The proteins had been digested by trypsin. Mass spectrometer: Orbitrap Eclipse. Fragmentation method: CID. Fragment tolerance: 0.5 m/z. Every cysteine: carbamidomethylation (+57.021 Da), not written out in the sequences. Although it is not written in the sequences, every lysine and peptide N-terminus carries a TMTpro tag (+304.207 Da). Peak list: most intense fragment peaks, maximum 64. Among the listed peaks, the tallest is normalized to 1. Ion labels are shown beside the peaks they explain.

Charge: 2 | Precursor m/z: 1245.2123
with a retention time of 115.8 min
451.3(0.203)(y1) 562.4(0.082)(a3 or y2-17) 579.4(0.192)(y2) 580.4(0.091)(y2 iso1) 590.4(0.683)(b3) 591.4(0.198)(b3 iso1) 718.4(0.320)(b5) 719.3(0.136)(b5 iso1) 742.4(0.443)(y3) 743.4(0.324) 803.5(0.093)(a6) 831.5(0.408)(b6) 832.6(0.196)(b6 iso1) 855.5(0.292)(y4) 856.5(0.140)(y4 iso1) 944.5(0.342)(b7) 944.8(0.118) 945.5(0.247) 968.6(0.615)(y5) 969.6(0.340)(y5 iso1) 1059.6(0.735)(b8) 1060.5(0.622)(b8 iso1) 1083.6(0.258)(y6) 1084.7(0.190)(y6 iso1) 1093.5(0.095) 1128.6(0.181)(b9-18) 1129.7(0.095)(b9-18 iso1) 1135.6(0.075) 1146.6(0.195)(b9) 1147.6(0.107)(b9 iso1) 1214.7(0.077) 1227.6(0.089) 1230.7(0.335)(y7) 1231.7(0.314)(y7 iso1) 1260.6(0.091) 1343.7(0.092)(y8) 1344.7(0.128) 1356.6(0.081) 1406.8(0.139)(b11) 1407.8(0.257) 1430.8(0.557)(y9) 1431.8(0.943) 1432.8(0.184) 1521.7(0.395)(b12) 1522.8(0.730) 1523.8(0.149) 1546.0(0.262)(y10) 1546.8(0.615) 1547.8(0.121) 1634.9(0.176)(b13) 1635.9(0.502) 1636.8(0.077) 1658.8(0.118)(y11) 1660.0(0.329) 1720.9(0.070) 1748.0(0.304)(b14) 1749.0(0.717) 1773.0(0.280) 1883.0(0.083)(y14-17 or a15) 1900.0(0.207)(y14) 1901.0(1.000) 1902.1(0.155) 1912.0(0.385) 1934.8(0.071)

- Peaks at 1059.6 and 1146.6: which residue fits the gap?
  The difference is 87.0, which corresponds to serine (S), residue mass 87.0.

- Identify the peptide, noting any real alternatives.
  GIDGALIDSIFDLLYQK
Match confidence: 99%

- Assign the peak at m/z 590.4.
  The peak at m/z 590.4 belongs to b3, i.e. the first 3 residues (GID), charge 1+.

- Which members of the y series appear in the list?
  y1, y2, y3, y4, y5, y6, y7, y8, y9, y10, y11 and y14.

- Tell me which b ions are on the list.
  b3, b5, b6, b7, b8, b9, b11, b12, b13 and b14.